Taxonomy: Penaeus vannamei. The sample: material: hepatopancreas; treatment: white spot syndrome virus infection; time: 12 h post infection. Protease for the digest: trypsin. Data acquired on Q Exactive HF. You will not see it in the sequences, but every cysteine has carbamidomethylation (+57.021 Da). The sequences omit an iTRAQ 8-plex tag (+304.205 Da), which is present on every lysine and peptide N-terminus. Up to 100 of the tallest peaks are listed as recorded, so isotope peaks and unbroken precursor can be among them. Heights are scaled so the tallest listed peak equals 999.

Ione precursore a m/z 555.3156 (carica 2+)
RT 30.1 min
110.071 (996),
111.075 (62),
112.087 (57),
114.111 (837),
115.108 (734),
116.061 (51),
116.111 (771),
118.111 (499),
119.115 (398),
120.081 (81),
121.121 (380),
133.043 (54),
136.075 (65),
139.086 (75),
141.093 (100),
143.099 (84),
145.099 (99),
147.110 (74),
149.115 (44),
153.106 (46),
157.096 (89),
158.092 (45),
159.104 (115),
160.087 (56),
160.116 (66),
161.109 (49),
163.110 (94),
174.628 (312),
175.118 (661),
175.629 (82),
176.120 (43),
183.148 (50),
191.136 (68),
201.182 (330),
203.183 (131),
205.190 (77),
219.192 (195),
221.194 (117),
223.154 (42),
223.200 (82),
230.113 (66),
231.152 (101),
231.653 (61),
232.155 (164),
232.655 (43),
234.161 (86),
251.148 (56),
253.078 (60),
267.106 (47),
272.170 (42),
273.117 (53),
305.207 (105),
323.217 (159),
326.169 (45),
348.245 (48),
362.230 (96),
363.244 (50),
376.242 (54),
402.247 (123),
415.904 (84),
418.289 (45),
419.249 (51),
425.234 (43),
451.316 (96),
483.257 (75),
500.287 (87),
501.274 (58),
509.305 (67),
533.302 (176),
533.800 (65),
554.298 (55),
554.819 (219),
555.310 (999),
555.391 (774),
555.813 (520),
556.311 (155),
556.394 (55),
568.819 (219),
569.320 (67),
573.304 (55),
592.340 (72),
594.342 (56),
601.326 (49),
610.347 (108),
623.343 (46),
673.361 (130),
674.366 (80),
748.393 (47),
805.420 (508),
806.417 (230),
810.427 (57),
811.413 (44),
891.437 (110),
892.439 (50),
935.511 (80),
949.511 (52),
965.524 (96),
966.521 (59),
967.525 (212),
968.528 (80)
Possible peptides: {"GFTPIDR": 0.90}
Modifications: only the fixed ones | Monoisotopic mass: 1108.6184 Da | Share of listed intensity explained: 43% | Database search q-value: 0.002 | Protein match: Putative metalloreductase STEAP3 isoform X6 (C7M84_004491, A0A3R7PMM3) | Location: 118-124 | Taxon: Penaeus vannamei | Observed mass: 1108.617 Da | Residues whose order the peaks leave open: P4-D6
Assigned peaks: 112.087: immonium R-NH3, 114.111: reporter, 115.108: reporter, 116.111: reporter, 118.111: reporter, 119.115: reporter, 121.121: reporter, 158.092: y1-NH3, 175.118: y1, 176.120: y1 13C, 273.117: y2-NH3, 362.230: b1, 483.257: y4-NH3, 500.287: y4, 509.305: b2, 555.310: parent^2, 555.813: parent^2 13C, 556.311: parent^2 13C2, 592.340: b3-H2O, 601.326: y5, 610.347: b3, 748.393: y6, 935.511: b6